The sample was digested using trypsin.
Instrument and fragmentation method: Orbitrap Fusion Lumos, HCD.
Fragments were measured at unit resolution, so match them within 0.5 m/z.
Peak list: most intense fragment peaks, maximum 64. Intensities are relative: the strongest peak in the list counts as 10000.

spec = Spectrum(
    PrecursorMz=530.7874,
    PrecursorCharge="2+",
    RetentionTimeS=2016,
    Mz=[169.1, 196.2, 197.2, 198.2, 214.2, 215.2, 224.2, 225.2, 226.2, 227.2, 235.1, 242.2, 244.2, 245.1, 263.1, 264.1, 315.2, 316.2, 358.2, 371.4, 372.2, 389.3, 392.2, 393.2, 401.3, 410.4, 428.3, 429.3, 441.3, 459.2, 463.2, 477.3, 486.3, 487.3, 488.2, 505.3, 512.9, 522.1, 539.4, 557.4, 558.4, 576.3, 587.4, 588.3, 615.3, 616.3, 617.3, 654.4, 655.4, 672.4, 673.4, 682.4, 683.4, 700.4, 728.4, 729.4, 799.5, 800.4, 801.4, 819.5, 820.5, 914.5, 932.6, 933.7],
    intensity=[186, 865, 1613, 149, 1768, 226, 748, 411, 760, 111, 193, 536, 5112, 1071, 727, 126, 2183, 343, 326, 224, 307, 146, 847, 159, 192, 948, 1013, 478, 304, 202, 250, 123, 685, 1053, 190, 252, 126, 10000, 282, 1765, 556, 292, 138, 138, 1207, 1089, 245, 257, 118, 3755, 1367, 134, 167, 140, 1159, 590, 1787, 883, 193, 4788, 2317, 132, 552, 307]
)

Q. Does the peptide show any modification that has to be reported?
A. Nope.

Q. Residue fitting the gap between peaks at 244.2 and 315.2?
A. A gap of 71.0 fits alanine (A), residue mass 71.0.

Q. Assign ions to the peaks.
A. 214.2 is a2 | 224.2 is b2-18 | 226.2 is y2-18 | 242.2 is b2 | 244.2 is y2 | 315.2 is y3 | 371.4 is b3-18 | 372.2 is b3-17 | 410.4 is y7(2+) | 428.3 is y4 | 486.3 is b4-18 | 487.3 is b4-17 | 488.2 is b4-17 isotope | 522.1 is precursor-18(2+) | 539.4 is y5-18 | 557.4 is y5 | 558.4 is y5 isotope | 615.3 is b5-18 | 654.4 is y6-18 | 672.4 is y6 | 673.4 is y6 isotope | 728.4 is b6-18 | 799.5 is b7-18 | 819.5 is y7 | 820.5 is y7 isotope | 932.6 is y8 | 933.7 is y8 isotope

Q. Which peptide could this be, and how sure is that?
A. QLFDEIAPK 99%

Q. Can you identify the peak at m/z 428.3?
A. m/z 428.3: y4, the last 4 residues (IAPK), charge 1+.

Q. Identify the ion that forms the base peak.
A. The ion at m/z 522.1 is precursor-18(2+), corresponding to the whole peptide after loss of water.